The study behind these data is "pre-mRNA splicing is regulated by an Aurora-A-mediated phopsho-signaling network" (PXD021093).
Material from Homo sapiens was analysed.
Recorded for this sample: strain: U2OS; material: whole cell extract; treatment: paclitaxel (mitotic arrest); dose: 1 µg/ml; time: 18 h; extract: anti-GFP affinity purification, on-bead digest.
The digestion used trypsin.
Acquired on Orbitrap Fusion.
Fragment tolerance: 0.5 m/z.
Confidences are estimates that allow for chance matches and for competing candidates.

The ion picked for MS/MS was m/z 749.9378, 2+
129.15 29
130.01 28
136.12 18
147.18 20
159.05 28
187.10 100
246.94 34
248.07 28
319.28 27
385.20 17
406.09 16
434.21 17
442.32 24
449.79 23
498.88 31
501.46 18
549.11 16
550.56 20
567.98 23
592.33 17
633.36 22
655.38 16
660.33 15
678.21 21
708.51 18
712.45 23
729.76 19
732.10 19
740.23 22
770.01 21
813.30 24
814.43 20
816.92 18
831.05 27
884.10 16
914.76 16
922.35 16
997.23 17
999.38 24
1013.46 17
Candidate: VSEAQRVNITIIR
Confidence: 90%
Formula: C64H115N21O20 | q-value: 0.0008 | Neutral mass: 1497.861 Da | Stretches of unproven order: V1-S2, A4-R13
Interpreted peaks:
- a2, 159.05
- b2, 187.10
- y10++, 592.33
- y6-NH3, 712.45